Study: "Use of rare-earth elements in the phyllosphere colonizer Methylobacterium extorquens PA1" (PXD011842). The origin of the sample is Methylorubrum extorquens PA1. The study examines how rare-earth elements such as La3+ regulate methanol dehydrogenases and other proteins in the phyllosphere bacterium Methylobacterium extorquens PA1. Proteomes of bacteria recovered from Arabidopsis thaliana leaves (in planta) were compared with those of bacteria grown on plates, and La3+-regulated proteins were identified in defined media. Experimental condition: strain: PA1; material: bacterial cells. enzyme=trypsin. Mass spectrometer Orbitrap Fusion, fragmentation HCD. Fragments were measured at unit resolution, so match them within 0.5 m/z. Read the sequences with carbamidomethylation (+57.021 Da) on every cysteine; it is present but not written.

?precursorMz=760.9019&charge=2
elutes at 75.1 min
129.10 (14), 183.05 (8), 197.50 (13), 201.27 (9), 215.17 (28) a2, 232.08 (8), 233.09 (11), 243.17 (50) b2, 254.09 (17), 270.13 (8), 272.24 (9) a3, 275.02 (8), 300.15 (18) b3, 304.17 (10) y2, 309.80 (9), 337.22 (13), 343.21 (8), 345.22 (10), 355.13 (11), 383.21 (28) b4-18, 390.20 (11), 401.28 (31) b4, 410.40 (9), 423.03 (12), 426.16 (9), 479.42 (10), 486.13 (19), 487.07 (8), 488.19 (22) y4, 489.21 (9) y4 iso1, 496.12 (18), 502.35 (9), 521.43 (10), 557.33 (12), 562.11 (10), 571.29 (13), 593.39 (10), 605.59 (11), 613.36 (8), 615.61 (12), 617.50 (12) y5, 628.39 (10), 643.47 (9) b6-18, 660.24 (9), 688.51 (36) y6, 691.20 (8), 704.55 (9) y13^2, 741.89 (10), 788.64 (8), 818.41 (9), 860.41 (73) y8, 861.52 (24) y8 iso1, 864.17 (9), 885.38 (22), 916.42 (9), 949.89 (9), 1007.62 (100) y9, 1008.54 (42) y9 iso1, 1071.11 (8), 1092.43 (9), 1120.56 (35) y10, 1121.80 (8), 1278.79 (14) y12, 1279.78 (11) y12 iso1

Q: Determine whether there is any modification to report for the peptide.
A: None.

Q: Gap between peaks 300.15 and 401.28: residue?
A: Gap 101.13: threonine (T), residue mass 101.05.

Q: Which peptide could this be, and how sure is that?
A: LEGTIFTAAEAIER
How sure: 0.99

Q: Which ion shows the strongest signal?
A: m/z 1007.62 is labelled y9, which refers to the last 9 residues (FTAAEAIER), charge 1+.